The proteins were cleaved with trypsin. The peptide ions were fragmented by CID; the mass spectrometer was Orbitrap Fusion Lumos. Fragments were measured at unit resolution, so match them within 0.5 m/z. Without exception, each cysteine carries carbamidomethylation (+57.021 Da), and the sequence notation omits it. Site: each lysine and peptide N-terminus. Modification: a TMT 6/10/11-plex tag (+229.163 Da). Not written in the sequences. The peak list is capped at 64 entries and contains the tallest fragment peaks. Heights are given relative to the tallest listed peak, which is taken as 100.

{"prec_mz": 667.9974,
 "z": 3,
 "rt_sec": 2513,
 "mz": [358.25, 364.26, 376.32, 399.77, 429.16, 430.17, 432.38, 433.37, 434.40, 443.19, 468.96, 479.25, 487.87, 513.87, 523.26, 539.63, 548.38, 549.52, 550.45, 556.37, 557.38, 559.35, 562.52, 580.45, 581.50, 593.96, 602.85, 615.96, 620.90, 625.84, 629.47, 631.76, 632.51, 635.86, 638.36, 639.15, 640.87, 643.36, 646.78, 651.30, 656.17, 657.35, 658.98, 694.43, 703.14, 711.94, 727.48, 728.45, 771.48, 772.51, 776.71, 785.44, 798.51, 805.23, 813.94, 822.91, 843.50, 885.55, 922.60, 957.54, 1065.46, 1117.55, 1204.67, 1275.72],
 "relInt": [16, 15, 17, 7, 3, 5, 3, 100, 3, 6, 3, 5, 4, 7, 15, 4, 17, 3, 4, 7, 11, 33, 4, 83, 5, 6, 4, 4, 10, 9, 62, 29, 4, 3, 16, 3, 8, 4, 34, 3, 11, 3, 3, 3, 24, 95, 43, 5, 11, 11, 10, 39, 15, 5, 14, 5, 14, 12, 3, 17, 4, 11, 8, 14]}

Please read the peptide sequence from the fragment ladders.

Precursor (3+) at m/z 667.9974: neutral mass 2000.970 Da.

Reading from the C-terminal end, the y series starts at water plus a proton (19.018):
y1 376.32: +357.30 = K(+229.16)
y2 433.37: +57.05 = G
y3 580.45: +147.08 = F
y4 727.48: +147.03 = a gap consistent with F, or M(+15.99)
y5 798.51: +71.03 = A
y6 885.55: +87.04 = S
From the last y ion up to MH+: 1116.43 = a gap, left open

From the N-terminus, the b series, with one proton (1.007) as its origin:
b1 358.25: +357.24 = Q with the terminal +229.16
b3 556.37: +198.12 = a mass that would fit P + T, or V + V
b4 643.36: +86.99 = S
b5 772.51: +129.15 = E
b6 843.50: +70.99 = A
b7 957.54: +114.04 = N
b8 1117.55: +160.01 = C(+57.02)
b9 1204.67: +87.12 = S
b10 1275.72: +71.05 = A

That gives Q<gap 198.12>SEANCSA<gap 147.03>FGK; these steps do not settle the rest.

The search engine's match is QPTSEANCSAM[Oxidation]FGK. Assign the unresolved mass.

198.12: PT, 198.100 by calculation
147.03: M[Oxidation], 147.035 by calculation
The whole peptide comes to 2000.970 Da, against 2000.970 measured.

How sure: 0.99
Annotated peaks: 433.37 y2+; 711.94 b11++; 580.45 y3+; 629.47 b10-H2O++; 727.48 y4+; 785.44 b12++; 559.35 b8++; 703.14 b11-H2O++; 376.32 y1+; 957.54 b7+; 638.36 b10++; 358.25 b1+; 523.26 y7++; 364.26 y4++; 798.51 y5+; 813.94 b13++ or y13-H2O++; 1275.72 b10+; 843.50 b6+; 885.55 y6+; 772.51 b5+; 1117.55 b8+; 1204.67 b9+; 556.37 b3+; 399.77 y5++; 593.96 b9-H2O++; 479.25 b7++; 822.91 y13++; 728.45 y4+ 13C; 581.50 y3+ 13C; 602.85 b9++; 643.36 b4+; 615.96 y9++; 550.45 b8-H2O++; 434.40 y2+ 13C